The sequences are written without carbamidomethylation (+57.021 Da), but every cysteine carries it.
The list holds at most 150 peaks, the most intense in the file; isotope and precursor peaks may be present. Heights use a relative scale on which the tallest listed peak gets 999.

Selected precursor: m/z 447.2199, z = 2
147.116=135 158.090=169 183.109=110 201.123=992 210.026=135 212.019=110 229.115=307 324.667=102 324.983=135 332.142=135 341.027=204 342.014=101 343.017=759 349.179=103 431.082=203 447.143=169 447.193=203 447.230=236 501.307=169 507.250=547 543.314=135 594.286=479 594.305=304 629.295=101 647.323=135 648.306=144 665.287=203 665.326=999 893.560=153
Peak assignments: y3+ +SSR at 349.179 | y5+ +GT at 507.250 | y6+ +S at 594.286 | y7+ +A at 665.326 | b2+ +DL at 229.115 | y1-NH3+ at 158.090 | y7-H2O+ at 647.323 | y7-NH3+ at 648.306 | a2+ at 201.123
Suggested sequence: DLASGTSSR
Confidence: 0.99
Lower-ranked matches: n/a
Modified residues: none; Chemical formula: C34H60N12O16; Calculated mass: 892.4250 Da; Explained intensity: 50%; Bond coverage: 4 of 8; Neutral mass: 892.425 Da; Order taken from the database: D1-L2, G5-T6, S7-R9

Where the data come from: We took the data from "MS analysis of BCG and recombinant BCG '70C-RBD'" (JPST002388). The proteins underwent trypsin digestion. Source instrument: TripleTOF 5600.